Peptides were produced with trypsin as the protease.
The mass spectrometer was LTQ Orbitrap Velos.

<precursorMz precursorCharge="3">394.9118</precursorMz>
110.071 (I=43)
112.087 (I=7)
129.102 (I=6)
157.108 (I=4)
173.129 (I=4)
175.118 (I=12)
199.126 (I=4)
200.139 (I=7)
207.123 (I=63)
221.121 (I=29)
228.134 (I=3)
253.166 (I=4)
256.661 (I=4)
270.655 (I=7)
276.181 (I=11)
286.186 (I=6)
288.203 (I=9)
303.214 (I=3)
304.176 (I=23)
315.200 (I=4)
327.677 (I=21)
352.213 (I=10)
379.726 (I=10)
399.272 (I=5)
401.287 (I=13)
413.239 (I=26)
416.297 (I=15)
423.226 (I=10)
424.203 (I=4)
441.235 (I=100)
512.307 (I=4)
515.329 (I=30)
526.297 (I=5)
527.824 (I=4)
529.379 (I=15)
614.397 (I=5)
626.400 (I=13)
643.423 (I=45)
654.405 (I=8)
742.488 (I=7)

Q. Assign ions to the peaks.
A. H immonium at 110.07, R-NH3 immonium at 112.09, y1-H2O at 129.10, y3-NH3²⁺ at 200.14, b3²⁺ at 221.12, int NL at 228.13, b4²⁺ at 270.66, a2 at 276.18, y2-NH3 at 286.19, y2 at 303.21, b2 at 304.18, b5²⁺ at 327.68, y3-NH3 at 399.27, a3 at 413.24, y3 at 416.30, b3-H2O at 423.23, b3 at 441.24, y4 at 529.38, y5-NH3 at 626.40, y5 at 643.42, y6 at 742.49

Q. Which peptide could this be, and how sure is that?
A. RFHVNLLRK
Probability correct: 99%

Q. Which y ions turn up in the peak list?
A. y2, y3, y4, y5 and y6.